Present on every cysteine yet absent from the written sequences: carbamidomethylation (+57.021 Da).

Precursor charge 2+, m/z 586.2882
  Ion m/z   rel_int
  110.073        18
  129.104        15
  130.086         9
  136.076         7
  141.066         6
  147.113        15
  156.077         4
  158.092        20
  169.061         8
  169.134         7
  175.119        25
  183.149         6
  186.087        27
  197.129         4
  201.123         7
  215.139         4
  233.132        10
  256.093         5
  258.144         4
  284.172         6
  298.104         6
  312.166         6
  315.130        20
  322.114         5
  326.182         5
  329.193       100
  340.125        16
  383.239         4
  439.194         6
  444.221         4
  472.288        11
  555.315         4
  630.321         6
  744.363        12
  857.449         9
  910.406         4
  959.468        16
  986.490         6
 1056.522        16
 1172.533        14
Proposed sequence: NAELNSVDPGR, 99%
Modified residues: none
Formula: C47H78N16O19
Share of listed intensity explained: 52%
Backbone bonds with an ion: 7 of 10
Observed mass: 1170.562 Da
Peak annotations: 158.092 a2+ | 169.061 b2-NH3+ | 175.119 y1+ | 186.087 b2+ | 298.104 b3-NH3+ | 312.166 y3-NH3+ | 315.130 b3+ | 329.193 y3+ | 444.221 y4+ | 630.321 y6+ | 744.363 y7+ | 857.449 y8+ | 986.490 y9+

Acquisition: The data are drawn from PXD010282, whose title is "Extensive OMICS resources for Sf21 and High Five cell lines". Organisms in this study: Spodoptera frugiperda and Trichoplusia ni. Conditions of this sample: strain: Sf21; material: cells; extract: tryptic peptides, high pH reversed-phase prefractionated; method: MaxQuant Andromeda peak list, HCD FTMS. Digestion: trypsin. Fragment m/z values are singly charged equivalents where a charge could be assigned, and as recorded otherwise.